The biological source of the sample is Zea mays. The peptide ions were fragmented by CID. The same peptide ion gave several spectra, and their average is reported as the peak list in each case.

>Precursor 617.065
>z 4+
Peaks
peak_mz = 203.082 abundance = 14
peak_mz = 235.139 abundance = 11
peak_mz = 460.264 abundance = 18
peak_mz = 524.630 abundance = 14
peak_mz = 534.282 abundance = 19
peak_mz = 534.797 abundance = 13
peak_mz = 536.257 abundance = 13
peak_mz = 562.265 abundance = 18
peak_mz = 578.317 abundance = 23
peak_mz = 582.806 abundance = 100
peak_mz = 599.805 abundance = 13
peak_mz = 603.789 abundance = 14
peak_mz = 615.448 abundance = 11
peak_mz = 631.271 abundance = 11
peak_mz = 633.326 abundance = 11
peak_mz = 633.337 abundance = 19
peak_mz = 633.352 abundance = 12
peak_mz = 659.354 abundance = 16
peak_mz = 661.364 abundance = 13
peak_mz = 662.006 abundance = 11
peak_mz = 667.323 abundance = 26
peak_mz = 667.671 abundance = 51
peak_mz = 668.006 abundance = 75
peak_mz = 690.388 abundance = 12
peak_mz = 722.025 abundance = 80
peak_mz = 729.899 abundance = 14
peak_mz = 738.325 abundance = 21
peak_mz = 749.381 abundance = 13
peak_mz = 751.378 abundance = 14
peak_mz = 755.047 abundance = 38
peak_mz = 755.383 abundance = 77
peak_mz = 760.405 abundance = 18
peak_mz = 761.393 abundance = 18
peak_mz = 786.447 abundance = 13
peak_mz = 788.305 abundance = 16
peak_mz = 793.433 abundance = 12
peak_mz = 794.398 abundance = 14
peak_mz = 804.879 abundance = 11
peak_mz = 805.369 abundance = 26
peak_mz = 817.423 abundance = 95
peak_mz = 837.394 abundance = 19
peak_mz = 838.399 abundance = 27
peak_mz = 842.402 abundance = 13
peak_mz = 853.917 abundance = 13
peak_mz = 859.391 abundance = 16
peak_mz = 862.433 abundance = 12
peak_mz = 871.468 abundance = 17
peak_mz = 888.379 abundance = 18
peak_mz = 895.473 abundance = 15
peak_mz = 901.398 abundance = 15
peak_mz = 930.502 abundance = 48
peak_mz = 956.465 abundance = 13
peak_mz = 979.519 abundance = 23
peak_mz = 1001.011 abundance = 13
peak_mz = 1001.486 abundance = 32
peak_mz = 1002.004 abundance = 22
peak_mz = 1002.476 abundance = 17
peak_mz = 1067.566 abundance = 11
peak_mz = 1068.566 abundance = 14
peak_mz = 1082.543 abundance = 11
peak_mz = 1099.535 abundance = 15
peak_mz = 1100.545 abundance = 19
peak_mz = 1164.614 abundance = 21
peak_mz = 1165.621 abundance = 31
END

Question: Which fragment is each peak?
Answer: {"460.26": "y3 +WVR", "659.35": "y5 +QA", "760.41": "y6 +T", "817.42": "y7 +G", "930.50": "y8 +L", "1067.57": "y9 +H", "534.28": "y9++", "1164.61": "y10 +P", "582.81": "y10++", "871.47": "y15++", "1001.01": "y18++ +SGD", "667.67": "y18+++", "1082.54": "y19++ +Y", "722.03": "y19+++", "755.05": "y20+++ +V", "203.08": "b2 +AM", "668.01": "y18+++ isotope", "755.38": "y20+++ isotope", "1068.57": "y9 isotope"}

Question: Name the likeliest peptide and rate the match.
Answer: AMVYSGDHDLLVPHLGTQAWVR, high

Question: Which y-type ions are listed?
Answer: y3, y5, y6, y7, y8, y9, y10, y15, y18, y19 and y20.

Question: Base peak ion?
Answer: m/z 582.806 is labelled y10++, which refers to the last 10 residues (PHLGTQAWVR), charge 2+.

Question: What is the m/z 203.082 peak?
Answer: That's b2 at m/z 203.082, in other words the first 2 residues (AM), charge 1+.